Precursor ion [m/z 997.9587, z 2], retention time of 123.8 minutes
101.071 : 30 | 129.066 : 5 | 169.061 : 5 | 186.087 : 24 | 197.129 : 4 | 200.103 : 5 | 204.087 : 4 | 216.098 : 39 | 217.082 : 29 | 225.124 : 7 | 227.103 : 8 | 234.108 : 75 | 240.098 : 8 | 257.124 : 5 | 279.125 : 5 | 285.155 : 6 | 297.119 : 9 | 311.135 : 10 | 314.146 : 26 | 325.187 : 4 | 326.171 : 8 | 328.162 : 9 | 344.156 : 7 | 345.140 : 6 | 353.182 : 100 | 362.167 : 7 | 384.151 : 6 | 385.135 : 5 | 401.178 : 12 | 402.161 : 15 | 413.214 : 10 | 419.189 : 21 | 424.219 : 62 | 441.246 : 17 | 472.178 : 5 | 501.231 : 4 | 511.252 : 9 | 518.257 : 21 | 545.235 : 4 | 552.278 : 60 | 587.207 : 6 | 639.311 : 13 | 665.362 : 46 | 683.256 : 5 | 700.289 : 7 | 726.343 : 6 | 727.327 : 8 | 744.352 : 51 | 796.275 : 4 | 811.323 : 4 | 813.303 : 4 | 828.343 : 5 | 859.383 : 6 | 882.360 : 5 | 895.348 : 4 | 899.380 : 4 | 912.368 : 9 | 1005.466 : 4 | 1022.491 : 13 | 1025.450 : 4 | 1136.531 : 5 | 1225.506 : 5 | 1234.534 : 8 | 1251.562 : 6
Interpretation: [Gln->pyro-Glu]-QLQAQIDNQNDPEVGQQS
Estimated probability: 0.99
Precursor error: +2.6 ppm | Share of listed intensity explained: 86% | Protein match: G-protein coupled receptor-associated sorting protein 2 (GPRASP2, Q96D09) | Protein positions: 821-838 | Observed mass: 1993.903 Da | Order taken from the database: Q1-L2, D7-Q9, P12-E13, Q17-S18
Peak identities: 101.07 -> Q immonium; 186.09 -> int(GQ); 197.13 -> a(2); 200.10 -> int(QA); 216.10 -> y(2)-H2O; 217.08 -> y(2)-NH3; 225.12 -> b(2); 227.10 -> int(PE); 234.11 -> y(2); 257.12 -> int(QQ); 285.16 -> int(VGQ); 314.15 -> int(GQQ); 325.19 -> a(3); 326.17 -> int(PEV); 328.16 -> int(QAQ); 344.16 -> y(3)-H2O; 345.14 -> y(3)-NH3; 353.18 -> b(3); 362.17 -> y(3); 401.18 -> y(4)-H2O; 402.16 -> y(4)-NH3; 413.21 -> int(VGQQ); 419.19 -> y(4); 424.22 -> b(4); 441.25 -> int(LQAQ); 472.18 -> int(DNQN); 501.23 -> y(5)-NH3; 511.25 -> int(PEVGQ); 518.26 -> y(5); 552.28 -> b(5); 639.31 -> int(PEVGQQ); 665.36 -> b(6); 726.34 -> y(7)-H2O; 727.33 -> y(7)-NH3; 744.35 -> y(7); 859.38 -> y(8); 1005.47 -> b(9)-NH3; 1022.49 -> b(9); 1136.53 -> b(10); 1234.53 -> b(11)-NH3; 1251.56 -> b(11)

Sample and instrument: Sampled organism(s): Homo sapiens. Recorded for this sample: material: cells; strain: 143B.TK- and its rho0 derivative (mixed); method: SILAC labelling, Q Exactive; silac mix: rho0 cells versus parental 143B.TK- cells. Method used for fragmentation: HCD.